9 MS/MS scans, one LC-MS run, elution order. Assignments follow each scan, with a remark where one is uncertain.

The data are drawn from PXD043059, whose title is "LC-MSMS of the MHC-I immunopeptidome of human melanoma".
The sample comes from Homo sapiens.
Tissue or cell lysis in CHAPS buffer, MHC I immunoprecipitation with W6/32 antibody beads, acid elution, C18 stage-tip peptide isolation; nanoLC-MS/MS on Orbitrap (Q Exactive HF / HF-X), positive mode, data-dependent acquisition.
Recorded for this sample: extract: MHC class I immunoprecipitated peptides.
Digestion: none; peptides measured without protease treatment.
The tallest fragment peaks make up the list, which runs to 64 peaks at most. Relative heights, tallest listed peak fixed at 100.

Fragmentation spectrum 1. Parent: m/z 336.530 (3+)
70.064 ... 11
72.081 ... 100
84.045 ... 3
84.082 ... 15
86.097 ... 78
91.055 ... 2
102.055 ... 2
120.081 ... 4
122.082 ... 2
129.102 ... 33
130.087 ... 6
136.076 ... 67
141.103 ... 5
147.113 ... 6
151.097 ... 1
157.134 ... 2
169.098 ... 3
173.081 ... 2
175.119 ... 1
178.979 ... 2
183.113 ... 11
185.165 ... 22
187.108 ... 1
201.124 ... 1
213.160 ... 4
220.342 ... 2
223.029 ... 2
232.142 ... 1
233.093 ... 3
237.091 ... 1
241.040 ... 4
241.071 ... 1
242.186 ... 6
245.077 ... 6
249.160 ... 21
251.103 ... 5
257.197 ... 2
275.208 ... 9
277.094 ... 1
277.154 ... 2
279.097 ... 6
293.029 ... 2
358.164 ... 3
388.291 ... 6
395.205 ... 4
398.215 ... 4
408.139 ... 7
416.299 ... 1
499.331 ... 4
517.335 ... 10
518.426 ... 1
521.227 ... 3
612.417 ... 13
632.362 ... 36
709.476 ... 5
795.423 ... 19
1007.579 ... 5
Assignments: y1+ +K = 147.11, y2+ +K = 275.21, y3+ +I = 388.29, y4+ +E = 517.34, y5+ +D = 632.36, y6+ +Y = 795.42, y6++ = 398.22, b2+ +VL = 213.16, y1-H2O+ = 129.10, y1-NH3+ = 130.09, y2-H2O+ = 257.20, a2+ = 185.17, precursor+ = 1007.58, IK internal = 242.19, DE internal = 245.08, LY-CO internal = 249.16, YD-CO internal = 251.10, LY internal = 277.15, YD internal = 279.10, DEI internal = 358.16, YDE internal = 408.14, LYDE internal = 521.23, Imm-V = 72.08, Imm-E-H2O = 84.05, Imm-K-NH3 = 84.08, Imm-L/I = 86.10, Imm-E = 102.06, Imm-Y = 136.08
Best match: VLYDEIKK, probability 0.60; alternatively VLYDELKK, probability 0.35
Mass alone cannot separate the I and L versions.

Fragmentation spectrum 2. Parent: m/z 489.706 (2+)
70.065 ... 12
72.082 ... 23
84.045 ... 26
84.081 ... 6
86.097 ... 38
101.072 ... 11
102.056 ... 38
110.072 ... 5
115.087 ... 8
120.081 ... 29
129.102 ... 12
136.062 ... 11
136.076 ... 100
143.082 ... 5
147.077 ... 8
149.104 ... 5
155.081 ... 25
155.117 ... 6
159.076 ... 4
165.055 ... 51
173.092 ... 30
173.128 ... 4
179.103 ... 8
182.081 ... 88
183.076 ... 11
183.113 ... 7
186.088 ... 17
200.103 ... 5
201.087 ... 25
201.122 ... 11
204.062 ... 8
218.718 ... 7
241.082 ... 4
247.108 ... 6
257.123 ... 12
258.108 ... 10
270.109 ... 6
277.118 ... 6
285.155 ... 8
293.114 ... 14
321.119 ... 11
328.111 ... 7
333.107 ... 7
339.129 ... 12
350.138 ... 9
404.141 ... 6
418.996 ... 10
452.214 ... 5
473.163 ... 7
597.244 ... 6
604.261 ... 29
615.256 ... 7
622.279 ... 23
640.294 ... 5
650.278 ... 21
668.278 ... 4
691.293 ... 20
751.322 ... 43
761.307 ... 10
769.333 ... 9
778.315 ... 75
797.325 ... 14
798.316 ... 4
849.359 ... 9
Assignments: no ion series assigned
Best match: unassigned

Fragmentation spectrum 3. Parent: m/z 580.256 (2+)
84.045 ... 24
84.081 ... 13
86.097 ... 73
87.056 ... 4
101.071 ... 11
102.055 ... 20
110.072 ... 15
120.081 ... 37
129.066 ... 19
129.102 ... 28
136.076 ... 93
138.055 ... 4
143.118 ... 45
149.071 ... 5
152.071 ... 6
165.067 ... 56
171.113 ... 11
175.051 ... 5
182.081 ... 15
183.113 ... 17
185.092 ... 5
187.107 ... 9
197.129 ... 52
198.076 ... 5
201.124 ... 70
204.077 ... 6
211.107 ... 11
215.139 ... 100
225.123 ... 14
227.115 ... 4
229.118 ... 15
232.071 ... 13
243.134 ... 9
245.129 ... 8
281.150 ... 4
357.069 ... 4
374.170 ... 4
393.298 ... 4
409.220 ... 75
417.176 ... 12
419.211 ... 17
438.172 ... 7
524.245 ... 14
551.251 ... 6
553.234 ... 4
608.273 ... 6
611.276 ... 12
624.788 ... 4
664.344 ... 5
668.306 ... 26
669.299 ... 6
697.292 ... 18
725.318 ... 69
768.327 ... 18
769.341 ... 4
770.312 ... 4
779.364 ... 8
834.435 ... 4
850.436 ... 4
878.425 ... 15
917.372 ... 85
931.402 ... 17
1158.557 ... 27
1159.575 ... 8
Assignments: y3+ +SFR = 409.22, y4+ +D = 524.25, y5+ +S = 611.28, y6+ +N = 725.32, b4-H2O+ = 417.18, Imm-E-H2O = 84.05, Imm-N = 87.06, Imm-E = 102.06, Imm-F = 120.08, Imm-Y = 136.08
Best match: YAAENSDSFR, probability 0.65

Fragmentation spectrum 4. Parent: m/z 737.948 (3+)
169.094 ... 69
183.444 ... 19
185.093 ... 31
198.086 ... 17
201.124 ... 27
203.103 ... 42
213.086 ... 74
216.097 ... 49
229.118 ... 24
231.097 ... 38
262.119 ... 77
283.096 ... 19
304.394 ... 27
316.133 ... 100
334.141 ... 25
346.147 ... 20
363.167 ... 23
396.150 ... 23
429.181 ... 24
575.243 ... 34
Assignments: no ion series assigned
Best match: no confident match

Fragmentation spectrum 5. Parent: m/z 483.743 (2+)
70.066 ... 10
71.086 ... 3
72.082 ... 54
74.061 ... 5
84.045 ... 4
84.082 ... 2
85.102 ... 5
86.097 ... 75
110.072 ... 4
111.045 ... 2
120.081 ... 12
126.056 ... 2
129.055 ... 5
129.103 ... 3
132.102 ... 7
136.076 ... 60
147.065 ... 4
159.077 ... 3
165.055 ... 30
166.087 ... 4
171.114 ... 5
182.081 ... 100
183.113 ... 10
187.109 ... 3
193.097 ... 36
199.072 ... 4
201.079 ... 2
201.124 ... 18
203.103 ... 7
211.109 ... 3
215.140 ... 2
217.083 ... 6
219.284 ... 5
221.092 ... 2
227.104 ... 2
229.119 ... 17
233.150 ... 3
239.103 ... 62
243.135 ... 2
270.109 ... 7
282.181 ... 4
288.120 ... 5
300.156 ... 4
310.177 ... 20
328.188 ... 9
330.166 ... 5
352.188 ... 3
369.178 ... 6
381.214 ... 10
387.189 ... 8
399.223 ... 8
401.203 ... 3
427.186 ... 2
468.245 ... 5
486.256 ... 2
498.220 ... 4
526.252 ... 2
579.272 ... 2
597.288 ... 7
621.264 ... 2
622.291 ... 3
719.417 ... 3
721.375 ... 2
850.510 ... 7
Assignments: y1+ +Y = 182.08, y2+ +G = 239.10, y3+ +L = 352.19, b2+ +EV = 229.12, b3+ +V = 328.19, b4+ +A = 399.22, b5+ +S = 486.26, y2-H2O+ = 221.09, b2-H2O+ = 211.11, b3-H2O+ = 310.18, b4-H2O+ = 381.21, b5-H2O+ = 468.25, b6-H2O+ = 597.29, a2+ = 201.12, AS internal = 159.08, VA internal = 171.11, SE-H2O internal = 199.07, EL-CO internal = 215.14, SE internal = 217.08, EL internal = 243.14, ASE-H2O internal = 270.11, ASE internal = 288.12, ELG internal = 300.16, SEL internal = 330.17, VASE internal = 387.19, ASEL internal = 401.20, Imm-V = 72.08, Imm-E-H2O = 84.05, Imm-L/I = 86.10, Imm-Y = 136.08
Best match: EVVASELGY, probability 0.98
Elemental formula: C43H67N9O16

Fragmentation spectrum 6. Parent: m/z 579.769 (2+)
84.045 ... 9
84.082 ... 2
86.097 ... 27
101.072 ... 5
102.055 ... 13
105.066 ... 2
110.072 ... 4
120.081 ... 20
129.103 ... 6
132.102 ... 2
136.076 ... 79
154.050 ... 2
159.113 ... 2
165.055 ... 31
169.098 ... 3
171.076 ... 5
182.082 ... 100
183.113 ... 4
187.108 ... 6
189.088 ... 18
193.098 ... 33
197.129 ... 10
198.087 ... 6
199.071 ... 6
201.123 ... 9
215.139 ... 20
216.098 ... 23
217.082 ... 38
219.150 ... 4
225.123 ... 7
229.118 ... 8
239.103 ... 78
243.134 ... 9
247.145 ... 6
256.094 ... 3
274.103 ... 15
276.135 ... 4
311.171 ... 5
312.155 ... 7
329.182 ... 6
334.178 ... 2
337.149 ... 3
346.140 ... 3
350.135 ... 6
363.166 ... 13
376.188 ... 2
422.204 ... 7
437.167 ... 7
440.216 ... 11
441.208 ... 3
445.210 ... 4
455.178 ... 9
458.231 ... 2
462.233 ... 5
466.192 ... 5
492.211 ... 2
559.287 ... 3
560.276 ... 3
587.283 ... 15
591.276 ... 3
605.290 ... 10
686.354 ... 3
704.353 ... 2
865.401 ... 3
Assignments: y1+ +Y = 182.08, y2+ +G = 239.10, y4+ +SE = 455.18, b2+ +EI = 243.13, b5+ +SQF = 605.29, b6+ +V = 704.35, y3-H2O+ = 350.14, y4-H2O+ = 437.17, b2-H2O+ = 225.12, b3-H2O+ = 312.16, b4-H2O+ = 440.22, b5-H2O+ = 587.28, b6-H2O+ = 686.35, a1+ = 102.06, a2+ = 215.14, VS-CO internal = 159.11, VS-H2O internal = 169.10, IS-H2O internal = 183.11, VS internal = 187.11, SE-CO internal = 189.09, SQ-H2O internal = 198.09, SE-H2O internal = 199.07, IS internal = 201.12, SQ internal = 216.10, SE internal = 217.08, FV-CO internal = 219.15, FV internal = 247.15, SEG-H2O internal = 256.09, SEG internal = 274.10, QF internal = 276.14, ISQ-H2O internal = 311.17, ISQ internal = 329.18, FVS internal = 334.18, SQF internal = 363.17, SQFV internal = 462.23, Imm-E-H2O = 84.05, Imm-L/I = 86.10, Imm-Q = 101.07, Imm-F = 120.08, Imm-Y = 136.08
Best match: EISQFVSEGY, probability 0.98
Elemental formula: C52H75N11O19

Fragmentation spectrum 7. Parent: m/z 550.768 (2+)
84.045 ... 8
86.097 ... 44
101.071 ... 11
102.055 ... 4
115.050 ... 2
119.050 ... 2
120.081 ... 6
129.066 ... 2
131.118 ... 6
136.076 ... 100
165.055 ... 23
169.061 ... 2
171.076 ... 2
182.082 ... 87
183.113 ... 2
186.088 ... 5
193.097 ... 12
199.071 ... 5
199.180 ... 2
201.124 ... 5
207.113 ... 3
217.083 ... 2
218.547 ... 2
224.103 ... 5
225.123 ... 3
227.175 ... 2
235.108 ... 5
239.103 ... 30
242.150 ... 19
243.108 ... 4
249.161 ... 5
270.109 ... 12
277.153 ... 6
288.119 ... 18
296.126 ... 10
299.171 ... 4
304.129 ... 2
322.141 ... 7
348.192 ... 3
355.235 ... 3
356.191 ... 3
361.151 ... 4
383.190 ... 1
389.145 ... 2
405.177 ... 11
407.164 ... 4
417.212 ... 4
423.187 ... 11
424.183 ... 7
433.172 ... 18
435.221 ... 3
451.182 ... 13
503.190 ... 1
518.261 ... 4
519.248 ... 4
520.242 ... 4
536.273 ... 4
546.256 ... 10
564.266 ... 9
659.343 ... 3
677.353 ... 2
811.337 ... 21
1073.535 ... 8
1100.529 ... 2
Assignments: y1+ +Y = 182.08, y2+ +G = 239.10, y3+ +G = 296.13, y4+ +Q = 424.18, b2+ +ES = 217.08, b3+ +A = 288.12, b4+ +Y = 451.18, b5+ +I = 564.27, b6+ +L = 677.35, y5-NH3+ = 520.24, b2-H2O+ = 199.07, b3-H2O+ = 270.11, b4-H2O+ = 433.17, b5-H2O+ = 546.26, b6-H2O+ = 659.34, a1+ = 102.06, a4+ = 423.19, a5+ = 536.27, precursor+ = 1100.53, GG internal = 115.05, QG internal = 186.09, IL-CO internal = 199.18, AY-CO internal = 207.11, IL internal = 227.18, AY internal = 235.11, LQ internal = 242.15, QGG internal = 243.11, YI-CO internal = 249.16, YI internal = 277.15, LQG internal = 299.17, SAY-H2O internal = 304.13, SAY internal = 322.14, AYI internal = 348.19, ILQ internal = 355.24, LQGG internal = 356.19, SAYI internal = 435.22, Imm-E-H2O = 84.05, Imm-L/I = 86.10, Imm-Q = 101.07, Imm-Y = 136.08
Best match: ESAYILQGGY, probability 0.99
Elemental formula: C50H73N11O17

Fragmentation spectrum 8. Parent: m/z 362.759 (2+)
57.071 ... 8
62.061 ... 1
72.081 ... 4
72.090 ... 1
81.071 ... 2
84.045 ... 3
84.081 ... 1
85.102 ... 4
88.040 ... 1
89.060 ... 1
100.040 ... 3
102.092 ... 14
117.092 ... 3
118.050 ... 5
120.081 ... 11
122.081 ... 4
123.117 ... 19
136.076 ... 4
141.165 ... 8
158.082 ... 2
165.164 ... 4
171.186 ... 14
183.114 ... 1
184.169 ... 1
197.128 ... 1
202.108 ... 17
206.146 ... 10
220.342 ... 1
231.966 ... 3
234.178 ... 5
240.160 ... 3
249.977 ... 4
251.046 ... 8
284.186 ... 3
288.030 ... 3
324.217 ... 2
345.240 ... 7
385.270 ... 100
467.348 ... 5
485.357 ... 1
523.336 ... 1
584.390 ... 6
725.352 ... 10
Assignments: no ion series assigned
Best match: unassigned

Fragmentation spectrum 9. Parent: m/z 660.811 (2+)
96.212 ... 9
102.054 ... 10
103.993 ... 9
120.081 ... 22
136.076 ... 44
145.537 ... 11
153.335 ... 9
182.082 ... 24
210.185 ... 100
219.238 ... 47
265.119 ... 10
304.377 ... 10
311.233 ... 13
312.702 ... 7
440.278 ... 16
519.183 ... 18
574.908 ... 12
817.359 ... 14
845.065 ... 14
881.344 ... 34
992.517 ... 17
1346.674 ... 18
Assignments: no ion series assigned
Best match: unidentified